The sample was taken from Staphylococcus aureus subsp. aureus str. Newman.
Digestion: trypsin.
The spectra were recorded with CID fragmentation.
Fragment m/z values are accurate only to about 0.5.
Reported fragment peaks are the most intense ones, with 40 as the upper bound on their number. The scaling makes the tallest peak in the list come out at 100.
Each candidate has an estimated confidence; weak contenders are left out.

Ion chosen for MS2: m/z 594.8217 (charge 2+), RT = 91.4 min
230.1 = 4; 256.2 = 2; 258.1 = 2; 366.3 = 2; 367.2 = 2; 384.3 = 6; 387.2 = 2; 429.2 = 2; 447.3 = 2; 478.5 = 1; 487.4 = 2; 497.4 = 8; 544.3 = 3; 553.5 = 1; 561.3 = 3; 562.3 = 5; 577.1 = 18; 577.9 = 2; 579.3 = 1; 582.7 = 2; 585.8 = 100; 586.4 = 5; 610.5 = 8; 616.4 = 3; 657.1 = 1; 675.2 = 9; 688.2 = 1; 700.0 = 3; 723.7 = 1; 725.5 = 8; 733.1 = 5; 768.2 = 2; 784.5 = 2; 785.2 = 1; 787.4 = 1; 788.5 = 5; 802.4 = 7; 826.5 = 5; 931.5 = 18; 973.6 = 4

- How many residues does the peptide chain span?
  It contains 10 residues.

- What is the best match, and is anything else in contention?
  QSFTDLIQTK[+8.0142], probability 99%

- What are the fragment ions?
  256.2 y2, 367.2 y3-NH3, 384.3 y3, 447.3 b4-NH3, 497.4 y4, 561.3 b5-H2O, 562.3 b5-NH3, 579.3 b5, 585.8 precursor-H2O++, 610.5 y5, 675.2 b6-NH3, 725.5 y6, 787.4 b7-H2O, 788.5 b7-NH3, 826.5 y7, 973.6 y8

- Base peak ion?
  The ion observed at m/z 585.8 is precursor-H2O++. It represents the whole peptide after loss of water.